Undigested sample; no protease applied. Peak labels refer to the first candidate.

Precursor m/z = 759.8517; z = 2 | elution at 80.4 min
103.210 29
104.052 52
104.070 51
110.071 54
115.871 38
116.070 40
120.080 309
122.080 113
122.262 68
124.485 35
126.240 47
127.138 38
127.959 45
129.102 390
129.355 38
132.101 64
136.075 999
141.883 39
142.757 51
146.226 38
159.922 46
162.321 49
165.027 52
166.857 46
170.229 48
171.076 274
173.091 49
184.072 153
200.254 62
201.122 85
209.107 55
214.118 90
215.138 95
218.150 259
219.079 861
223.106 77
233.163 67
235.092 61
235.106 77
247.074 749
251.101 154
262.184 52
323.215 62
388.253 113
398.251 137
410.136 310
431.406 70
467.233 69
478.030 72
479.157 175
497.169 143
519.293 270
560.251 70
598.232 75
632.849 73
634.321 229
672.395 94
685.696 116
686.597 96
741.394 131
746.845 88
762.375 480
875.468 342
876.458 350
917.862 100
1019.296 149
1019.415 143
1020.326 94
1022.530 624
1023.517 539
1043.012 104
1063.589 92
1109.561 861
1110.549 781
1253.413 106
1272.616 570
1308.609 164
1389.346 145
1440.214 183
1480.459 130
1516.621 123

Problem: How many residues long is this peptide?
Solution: 13 residues.

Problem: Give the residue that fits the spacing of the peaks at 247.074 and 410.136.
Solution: Here the gap is 163.062, a match for tyrosine (Y) with its residue mass of 163.063.

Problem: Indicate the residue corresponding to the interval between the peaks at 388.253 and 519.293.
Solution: Measured gap 131.040 versus residue mass 131.040: a match to methionine (M).

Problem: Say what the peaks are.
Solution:
218.15  y2+ +KA
388.25  y4+ +GL
519.29  y5+ +M
634.32  y6+ +D
762.38  y7+ +Q
875.47  y8+ +L
1022.53  y9+ +F
1109.56  y10+ +S
1272.62  y11+ +Y
247.07  b2+ +DM
410.14  b3+ +Y
497.17  b4+ +S
201.12  y2-NH3+
479.16  b4-H2O+
219.08  a2+
223.11  internal-YS-CO
235.11  internal-SF
251.10  internal-YS
104.05  M immonium
120.08  F immonium
136.08  Y immonium

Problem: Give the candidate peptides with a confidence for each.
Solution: DMYSFLQDMGLKA (confidence 0.99)

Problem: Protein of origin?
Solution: Alpha-2-macroglobulin (A2M, Q7SIH1), residues 667 to 679.